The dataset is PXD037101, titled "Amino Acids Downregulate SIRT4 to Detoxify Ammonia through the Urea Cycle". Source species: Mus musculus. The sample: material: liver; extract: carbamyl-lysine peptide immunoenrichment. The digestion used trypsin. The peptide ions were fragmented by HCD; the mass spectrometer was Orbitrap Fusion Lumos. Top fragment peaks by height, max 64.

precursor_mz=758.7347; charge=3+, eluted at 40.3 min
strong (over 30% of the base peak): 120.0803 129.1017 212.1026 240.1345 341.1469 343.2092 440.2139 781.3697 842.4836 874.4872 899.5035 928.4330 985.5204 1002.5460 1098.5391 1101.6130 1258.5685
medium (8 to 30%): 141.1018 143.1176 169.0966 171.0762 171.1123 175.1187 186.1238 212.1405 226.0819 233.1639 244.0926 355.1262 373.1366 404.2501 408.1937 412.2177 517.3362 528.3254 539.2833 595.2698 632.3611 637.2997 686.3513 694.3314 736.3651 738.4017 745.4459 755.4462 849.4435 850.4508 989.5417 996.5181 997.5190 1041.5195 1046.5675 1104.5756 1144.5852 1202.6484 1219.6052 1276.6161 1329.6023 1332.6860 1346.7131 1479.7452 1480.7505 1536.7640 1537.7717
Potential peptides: unknown